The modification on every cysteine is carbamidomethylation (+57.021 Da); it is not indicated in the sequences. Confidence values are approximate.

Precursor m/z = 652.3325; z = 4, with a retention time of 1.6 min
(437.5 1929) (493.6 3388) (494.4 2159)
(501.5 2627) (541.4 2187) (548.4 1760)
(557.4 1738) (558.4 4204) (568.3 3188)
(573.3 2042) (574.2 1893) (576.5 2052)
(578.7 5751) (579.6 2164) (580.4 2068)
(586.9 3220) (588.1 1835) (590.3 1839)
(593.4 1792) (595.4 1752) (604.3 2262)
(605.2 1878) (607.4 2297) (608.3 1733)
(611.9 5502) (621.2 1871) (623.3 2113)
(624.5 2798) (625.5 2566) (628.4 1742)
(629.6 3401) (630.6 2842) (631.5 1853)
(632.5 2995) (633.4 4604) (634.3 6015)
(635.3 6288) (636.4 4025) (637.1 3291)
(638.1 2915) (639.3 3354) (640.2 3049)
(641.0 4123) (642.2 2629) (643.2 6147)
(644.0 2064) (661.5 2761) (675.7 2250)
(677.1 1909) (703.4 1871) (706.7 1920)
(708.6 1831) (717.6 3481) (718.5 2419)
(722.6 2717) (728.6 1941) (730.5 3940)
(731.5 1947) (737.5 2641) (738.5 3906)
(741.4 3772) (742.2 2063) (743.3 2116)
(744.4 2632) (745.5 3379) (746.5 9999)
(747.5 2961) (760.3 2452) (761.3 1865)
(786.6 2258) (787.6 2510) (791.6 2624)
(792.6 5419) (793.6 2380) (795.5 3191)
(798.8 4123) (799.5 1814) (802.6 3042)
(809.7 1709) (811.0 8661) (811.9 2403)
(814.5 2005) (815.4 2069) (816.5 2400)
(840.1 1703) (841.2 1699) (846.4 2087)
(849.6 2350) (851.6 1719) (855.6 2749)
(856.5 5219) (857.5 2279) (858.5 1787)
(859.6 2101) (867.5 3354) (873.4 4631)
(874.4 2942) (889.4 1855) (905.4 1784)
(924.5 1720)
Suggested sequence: VINDNFGIIEGLM(ox)TTVH(ox)ATTATQK
Reliability: 0.40
What each peak is:
548.4 → y(5)
661.5 → y(12)(2+)
703.4 → b(6) or y(7)-NH3
746.5 → y(14)(2+)
760.3 → b(7)
811.0 → y(15)(2+)
867.5 → y(16)(2+) or b(16)(2+)
873.4 → y(8) or b(8)

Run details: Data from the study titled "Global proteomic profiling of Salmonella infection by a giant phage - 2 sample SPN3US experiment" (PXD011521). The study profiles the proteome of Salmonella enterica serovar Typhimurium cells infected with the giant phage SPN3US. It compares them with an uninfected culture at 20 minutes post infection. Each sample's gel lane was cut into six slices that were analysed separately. Enzyme used for proteolysis: trypsin. Measured on LTQ Orbitrap Velos. The fragment scans are low resolution (about ±0.5 m/z).